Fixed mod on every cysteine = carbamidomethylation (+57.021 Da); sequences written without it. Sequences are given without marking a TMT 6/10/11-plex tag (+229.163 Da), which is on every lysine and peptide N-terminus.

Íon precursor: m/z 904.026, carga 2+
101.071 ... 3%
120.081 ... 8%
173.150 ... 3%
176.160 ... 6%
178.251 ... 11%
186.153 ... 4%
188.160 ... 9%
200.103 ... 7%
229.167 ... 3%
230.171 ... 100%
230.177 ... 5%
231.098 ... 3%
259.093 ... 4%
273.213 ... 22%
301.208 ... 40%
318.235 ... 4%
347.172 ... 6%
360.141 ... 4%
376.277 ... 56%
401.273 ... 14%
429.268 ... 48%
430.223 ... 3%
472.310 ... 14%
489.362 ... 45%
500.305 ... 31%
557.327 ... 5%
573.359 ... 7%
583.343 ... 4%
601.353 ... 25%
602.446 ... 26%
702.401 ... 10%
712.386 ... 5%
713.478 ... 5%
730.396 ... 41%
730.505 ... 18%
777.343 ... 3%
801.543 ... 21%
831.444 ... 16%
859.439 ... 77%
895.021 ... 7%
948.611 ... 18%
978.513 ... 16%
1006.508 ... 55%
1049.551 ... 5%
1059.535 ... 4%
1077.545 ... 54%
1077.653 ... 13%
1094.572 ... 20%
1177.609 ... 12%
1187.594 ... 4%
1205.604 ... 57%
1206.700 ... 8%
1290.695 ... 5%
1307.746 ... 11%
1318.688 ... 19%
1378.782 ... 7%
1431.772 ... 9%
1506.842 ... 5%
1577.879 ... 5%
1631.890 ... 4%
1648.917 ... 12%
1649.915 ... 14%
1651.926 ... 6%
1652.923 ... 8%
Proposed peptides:
* AQATEEFAQILK [secure, 99%]
Mods: only the fixed ones
Bond coverage: 11 of 11
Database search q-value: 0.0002
Protein: Putative pre-16S rRNA nuclease (Dhaf_3562, B8FQB9)
Observed mass: 1806.037 Da
Residues the ladder does not order: none
Ion assignments:
101.071,imm Q
120.081,imm F
200.103,internal QA
230.171,tag ion
231.098,internal TE
259.093,internal EE
273.213,a1
301.208,b1
347.172,internal FAQ
360.141,internal TEE
376.277,y1
401.273,a2
429.268,b2
472.310,a3
489.362,y2
500.305,b3
573.359,a4
583.343,b4-H2O
601.353,b4
602.446,y3
702.401,a5
712.386,b5-H2O
713.478,y4-NH3
730.396,b5
730.505,y4
801.543,y5
831.444,a6
859.439,b6
895.021,precursor-H2O++
948.611,y6
978.513,a7
1006.508,b7
1049.551,a8
1059.535,b8-H2O
1077.545,b8
1077.653,y7
1177.609,a9
1187.594,b9-H2O
1205.604,b9
1206.700,y8
1290.695,a10
1307.746,y9
1318.688,b10
1378.782,y10
1431.772,b11
1506.842,y11

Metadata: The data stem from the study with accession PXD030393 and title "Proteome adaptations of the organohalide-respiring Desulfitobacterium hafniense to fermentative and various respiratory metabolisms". Organism(s): Desulfitobacterium hafniense DCB-2. For digestion, trypsin was used. How were the spectra acquired? On Orbitrap Fusion Lumos, using HCD.